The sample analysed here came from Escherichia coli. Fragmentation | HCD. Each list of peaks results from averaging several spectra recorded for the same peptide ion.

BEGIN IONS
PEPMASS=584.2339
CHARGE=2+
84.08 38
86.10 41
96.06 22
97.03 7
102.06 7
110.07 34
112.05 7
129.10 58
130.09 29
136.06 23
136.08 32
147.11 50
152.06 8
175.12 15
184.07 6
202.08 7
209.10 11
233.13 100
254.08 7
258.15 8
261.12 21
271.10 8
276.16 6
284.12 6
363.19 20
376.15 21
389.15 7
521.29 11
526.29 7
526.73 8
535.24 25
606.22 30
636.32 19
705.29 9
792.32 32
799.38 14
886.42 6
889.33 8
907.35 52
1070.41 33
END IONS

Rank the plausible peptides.
#1 PYDSVY[+79.9663]SEK - firm

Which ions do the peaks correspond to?
233.13  a2
129.10  y1-H2O
907.35  y7
147.11  y1
84.08  Imm-K-NH3
1070.41  y8
136.08  Imm-Y
792.32  y6
606.22  y4
130.09  y1-NH3
535.24  parent-H3PO4²⁺
261.12  b2
376.15  b3
363.19  y3
705.29  y5
258.15  y2-H2O
889.33  y7-H2O
102.06  Imm-E
276.16  y2

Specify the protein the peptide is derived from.
Putrescine export system permease protein SapC (sapC, P0AGH5), residues 2 to 10.